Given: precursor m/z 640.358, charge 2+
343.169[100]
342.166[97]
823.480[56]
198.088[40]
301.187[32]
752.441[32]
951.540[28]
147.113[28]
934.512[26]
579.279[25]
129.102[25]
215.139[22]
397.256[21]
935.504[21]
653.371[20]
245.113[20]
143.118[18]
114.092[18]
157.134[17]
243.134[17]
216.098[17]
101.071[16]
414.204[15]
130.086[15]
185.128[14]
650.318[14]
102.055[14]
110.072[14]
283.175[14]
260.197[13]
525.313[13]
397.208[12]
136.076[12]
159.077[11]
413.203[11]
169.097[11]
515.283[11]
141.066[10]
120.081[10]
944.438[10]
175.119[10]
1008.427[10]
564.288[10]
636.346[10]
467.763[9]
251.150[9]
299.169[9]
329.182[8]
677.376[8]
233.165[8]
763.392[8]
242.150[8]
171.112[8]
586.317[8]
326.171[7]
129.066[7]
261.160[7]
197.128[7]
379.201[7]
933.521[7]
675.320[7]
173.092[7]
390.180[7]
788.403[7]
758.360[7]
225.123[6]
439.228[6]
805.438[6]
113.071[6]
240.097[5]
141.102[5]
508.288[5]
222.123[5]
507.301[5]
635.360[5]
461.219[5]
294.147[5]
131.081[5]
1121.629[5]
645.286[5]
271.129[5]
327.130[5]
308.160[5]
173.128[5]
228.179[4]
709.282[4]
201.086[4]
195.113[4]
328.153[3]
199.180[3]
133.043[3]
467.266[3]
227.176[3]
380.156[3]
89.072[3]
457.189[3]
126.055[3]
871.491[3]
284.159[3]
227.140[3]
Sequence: GTGLQAVQQHIK, 0.99
Formula: C55H94N18O17
Explained intensity: 37%
Backbone bonds with an ion: 10 of 11
Protein match: Spectrin beta chain (Sptbn4, Q8VIE5)
Neutral mass: 1278.701 Da
Order not fixed by the main ion series: G1-T2
Ion assignments:
101.071 → imm. Q
110.072 → imm. H
129.102 → y1-18
130.086 → y1-17
131.081 → a2
141.066 → b2-18
147.113 → y1
159.077 → b2
198.088 → b3-18
216.098 → b3
260.197 → y2
299.169 → int(GLQ)
301.187 → a4
329.182 → b4
397.256 → y3
439.228 → b5-18
467.763 → y8-17^2
507.301 → y4-18
508.288 → y4-17
525.313 → y4
636.346 → y5-17
653.371 → y5
752.441 → y6
823.480 → y7
934.512 → y8-17
951.540 → y8

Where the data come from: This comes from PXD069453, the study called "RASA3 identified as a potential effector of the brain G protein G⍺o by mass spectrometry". The biological material was derived from Mus musculus. Sample conditions: material: whole brain lysate immunoprecipitate; treatment: anti-Gαo IP, GTPγS; dose: 100 µM nucleotide; extract: gel plug in-gel tryptic digest. The peptides come from proteins digested with trypsin. The instrument was Q Exactive Plus.